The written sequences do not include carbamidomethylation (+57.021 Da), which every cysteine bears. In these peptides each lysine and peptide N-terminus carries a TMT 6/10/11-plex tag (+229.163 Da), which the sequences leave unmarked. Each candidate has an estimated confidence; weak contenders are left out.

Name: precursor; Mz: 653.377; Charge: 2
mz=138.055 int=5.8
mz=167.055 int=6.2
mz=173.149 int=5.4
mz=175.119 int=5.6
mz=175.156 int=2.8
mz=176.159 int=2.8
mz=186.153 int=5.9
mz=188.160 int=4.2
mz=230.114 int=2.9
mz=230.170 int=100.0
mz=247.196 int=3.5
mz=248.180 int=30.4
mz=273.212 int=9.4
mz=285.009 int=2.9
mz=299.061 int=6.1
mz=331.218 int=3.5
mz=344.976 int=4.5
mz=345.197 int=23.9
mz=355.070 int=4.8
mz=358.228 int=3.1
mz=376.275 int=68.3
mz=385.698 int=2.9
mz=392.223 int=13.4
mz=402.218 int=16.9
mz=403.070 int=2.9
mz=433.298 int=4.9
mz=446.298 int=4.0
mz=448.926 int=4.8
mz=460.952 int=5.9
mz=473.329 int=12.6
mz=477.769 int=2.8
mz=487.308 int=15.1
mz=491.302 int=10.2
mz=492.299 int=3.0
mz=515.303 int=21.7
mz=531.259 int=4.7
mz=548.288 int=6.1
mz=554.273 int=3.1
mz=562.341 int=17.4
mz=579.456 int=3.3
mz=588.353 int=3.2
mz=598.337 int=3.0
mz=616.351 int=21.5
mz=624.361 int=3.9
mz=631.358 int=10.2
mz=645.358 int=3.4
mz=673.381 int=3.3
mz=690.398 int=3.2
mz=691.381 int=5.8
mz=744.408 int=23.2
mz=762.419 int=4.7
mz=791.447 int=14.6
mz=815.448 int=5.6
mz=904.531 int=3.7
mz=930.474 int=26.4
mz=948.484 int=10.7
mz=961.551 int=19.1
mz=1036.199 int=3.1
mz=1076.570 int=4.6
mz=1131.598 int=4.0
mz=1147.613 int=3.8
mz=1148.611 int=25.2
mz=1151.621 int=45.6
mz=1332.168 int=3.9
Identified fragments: 230.114 = internal TQ; 230.170 = tag ion; 345.197 = b1; 376.275 = y1; 402.218 = b2; 487.308 = a3; 491.302 = y2; 515.303 = b3; 562.341 = y3; 588.353 = a4; 598.337 = b4-H2O; 616.351 = b4; 690.398 = y4; 744.408 = b5; 791.447 = y5; 815.448 = b6; 904.531 = y6; 930.474 = b7; 961.551 = y7
Shortlist:
  DGLTQADK (99%)
Mods: only the fixed ones; Intensity explained: 56%; Backbone bonds with an ion: 7 of 7; Species: Homo sapiens; Measured neutral mass: 1304.739 Da

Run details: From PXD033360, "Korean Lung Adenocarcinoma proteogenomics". In terms of species, the sample is from Homo sapiens. Conditions of this sample: material: lung tissue; clinical group: never-smoker lung adenocarcinoma without EGFR or ALK alteration; extract: tryptic peptides, high-pH reversed-phase fraction, global proteome; fraction: 4. Digestion of the proteins employed trypsin. Instrument: Q Exactive; fragmentation: HCD.